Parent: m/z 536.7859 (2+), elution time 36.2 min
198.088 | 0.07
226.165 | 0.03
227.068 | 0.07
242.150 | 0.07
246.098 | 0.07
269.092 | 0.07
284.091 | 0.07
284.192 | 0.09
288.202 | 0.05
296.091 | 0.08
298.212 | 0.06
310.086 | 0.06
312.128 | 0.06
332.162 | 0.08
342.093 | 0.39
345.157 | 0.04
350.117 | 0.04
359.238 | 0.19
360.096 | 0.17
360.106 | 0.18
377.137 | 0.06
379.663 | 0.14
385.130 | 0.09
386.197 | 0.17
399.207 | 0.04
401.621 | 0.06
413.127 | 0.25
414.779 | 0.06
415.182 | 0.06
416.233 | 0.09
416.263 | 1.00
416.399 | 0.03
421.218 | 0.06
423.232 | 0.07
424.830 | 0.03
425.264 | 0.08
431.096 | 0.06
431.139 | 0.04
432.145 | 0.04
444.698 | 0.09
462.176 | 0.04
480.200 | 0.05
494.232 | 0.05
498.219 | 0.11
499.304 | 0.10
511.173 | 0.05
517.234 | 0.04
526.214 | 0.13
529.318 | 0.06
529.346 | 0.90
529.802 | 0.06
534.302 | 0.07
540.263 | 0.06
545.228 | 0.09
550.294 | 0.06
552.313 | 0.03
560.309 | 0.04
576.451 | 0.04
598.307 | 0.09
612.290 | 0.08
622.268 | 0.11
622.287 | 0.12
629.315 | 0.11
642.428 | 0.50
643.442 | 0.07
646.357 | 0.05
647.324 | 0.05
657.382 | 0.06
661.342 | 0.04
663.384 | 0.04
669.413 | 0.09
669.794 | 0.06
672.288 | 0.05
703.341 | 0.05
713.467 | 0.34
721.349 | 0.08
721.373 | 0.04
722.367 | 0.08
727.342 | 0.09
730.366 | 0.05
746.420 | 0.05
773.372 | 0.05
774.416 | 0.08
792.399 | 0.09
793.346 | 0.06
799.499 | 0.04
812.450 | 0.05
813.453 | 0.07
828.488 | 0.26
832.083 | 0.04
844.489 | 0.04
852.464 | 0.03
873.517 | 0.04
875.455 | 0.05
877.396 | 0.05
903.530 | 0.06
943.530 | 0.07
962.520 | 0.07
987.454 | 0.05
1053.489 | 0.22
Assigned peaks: 288.202 is y2 +IR, 359.238 is y3 +A, 416.263 is y4 +G, 529.346 is y5 +L, 642.428 is y6 +L, 713.467 is y7 +A, 828.488 is y8 +D, 943.530 is y9 +D, 360.106 is b3 +EDD, 431.139 is b4 +A, 227.068 is b2-H2O, 342.093 is b3-H2O, 413.127 is b4-H2O, 526.214 is b5-H2O, 242.150 is int. LGA, 298.212 is int. ALL, 415.182 is int. DDAL
Sequences that fit:
1) EDDALLGAIR - 0.99
Formula: C45H77N13O17
Mass error: +1.1 ppm
Bonds covered: 8 of 9
Source protein: Ribosomal-protein-S5-alanine acetyltransferase (CCNA_03508, A0A0H3CF45)
Protein's organism: Caulobacter vibrioides

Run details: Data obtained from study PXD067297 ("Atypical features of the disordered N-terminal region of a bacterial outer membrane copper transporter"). Organism of origin: Caulobacter vibrioides NA1000. Recorded for this sample: strain: NA1000; medium: PYE. enzyme=trypsin. MS/MS acquired on timsTOF Pro.